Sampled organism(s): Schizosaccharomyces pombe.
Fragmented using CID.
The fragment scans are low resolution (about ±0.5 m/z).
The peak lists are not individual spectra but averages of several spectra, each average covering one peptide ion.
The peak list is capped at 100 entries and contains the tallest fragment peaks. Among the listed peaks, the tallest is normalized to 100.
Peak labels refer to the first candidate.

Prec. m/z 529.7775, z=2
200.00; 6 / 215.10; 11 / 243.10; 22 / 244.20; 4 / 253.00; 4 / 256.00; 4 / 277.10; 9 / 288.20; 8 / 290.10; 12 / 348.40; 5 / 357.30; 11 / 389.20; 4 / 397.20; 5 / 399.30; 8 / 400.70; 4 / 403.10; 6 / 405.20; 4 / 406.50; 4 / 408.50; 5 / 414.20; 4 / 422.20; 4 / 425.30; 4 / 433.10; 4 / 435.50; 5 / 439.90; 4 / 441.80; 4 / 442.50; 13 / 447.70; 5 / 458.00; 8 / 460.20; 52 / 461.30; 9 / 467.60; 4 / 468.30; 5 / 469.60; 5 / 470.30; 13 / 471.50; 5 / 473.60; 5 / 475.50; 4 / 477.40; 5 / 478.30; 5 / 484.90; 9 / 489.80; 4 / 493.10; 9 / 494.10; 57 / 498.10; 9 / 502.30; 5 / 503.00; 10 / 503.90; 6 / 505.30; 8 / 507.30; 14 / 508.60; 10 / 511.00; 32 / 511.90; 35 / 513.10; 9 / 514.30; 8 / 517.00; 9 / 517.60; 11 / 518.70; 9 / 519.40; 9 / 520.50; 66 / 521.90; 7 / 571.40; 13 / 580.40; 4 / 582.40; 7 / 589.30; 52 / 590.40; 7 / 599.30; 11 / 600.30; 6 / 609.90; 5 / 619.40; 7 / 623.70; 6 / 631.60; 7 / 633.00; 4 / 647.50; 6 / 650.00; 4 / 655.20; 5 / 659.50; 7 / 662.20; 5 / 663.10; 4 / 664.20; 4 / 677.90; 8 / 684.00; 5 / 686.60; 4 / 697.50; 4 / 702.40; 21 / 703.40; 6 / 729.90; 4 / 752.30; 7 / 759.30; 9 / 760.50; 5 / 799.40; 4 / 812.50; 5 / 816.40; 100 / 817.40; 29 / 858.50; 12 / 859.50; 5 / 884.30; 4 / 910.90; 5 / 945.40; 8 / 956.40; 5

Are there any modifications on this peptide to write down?
The answer is no.

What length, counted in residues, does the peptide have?
It contains 9 residues.

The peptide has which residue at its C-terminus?
Arginine [R].

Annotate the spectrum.
290.10 → y2 +DR
460.20 → y4 +GL
589.30 → y5 +E
702.40 → y6 +L
816.40 → y7 +N
945.40 → y8 +E
243.10 → b2 +IE
357.30 → b3 +N
470.30 → b4 +L
599.30 → b5 +E
799.40 → y7-NH3
215.10 → a2
520.50 → precursor-H2O++
461.30 → y4 isotope
590.40 → y5 isotope
703.40 → y6 isotope
817.40 → y7 isotope

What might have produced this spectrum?
IENLEGLDR (confidence 99%)

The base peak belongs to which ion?
The ion y7 accounts for m/z 816.40: the last 7 residues (NLEGLDR), charge 1+.

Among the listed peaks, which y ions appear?
y2, y4, y5, y6, y7 and y8.

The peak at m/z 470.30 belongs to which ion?
m/z 470.30 is labelled b4, which refers to the first 4 residues (IENL), charge 1+.